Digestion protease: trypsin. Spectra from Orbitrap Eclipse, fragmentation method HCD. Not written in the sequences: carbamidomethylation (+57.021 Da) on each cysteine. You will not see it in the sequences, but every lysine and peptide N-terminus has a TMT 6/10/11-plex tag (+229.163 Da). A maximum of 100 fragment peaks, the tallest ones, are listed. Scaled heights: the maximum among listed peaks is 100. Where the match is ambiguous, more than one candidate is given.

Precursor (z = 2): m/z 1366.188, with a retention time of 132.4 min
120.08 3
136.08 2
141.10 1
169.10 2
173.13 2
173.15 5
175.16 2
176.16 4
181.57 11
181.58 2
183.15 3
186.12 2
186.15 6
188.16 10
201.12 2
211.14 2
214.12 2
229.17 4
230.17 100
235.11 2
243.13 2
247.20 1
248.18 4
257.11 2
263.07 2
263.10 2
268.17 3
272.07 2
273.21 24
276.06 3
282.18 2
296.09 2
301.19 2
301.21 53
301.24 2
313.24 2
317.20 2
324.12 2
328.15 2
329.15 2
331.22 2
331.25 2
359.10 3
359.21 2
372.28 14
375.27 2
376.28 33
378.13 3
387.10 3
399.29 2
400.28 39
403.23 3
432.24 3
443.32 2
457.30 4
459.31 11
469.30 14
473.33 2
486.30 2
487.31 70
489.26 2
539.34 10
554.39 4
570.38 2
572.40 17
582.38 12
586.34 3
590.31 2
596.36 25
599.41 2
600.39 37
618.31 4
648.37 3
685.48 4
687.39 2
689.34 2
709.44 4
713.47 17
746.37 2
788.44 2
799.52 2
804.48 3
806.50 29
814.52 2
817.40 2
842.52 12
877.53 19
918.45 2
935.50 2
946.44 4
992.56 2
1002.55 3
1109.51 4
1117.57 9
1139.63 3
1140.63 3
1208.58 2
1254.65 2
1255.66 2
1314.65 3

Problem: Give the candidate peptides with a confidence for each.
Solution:
* AVSIIECDM[+15.9949]NVDFDAPLGYK - 99%

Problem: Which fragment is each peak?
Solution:
120.08 imm F
136.08 imm Y
141.10 int. AP-CO
169.10 int. AP
173.13 int. SI-CO
183.15 int. PL-CO
186.12 int. NV-CO
201.12 int. SI
211.14 int. PL
214.12 int. NV
230.17 intact tag
235.11 int. DF-CO
243.13 int. IE
263.07 int. DM[+15.9949]
263.10 int. DF
268.17 int. PLG
273.21 a1
276.06 int. CD
282.18 int. APL
301.21 b1
329.15 int. NVD
372.28 a2
376.28 y1
378.13 int. DFD
400.28 b2
459.31 a3
469.30 b3-H2O
487.31 b3
539.34 y2
572.40 a4
582.38 b4-H2O
596.36 y3
600.39 b4
685.48 a5
709.44 y4
713.47 b5
806.50 y5
814.52 a6
842.52 b6
877.53 y6
992.56 y7
1002.55 b7
1117.57 b8
1139.63 y8
1140.63 y8 isotope
1254.65 y9
1255.66 y9 isotope
1314.65 b10-CH4SO

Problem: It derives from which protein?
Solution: Ubiquitin recognition factor in ER-associated degradation protein 1 (Ufd1, P70362), residues 179 to 198.

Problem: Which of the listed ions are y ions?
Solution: y1, y2, y3, y4, y5, y6, y7, y8 and y9.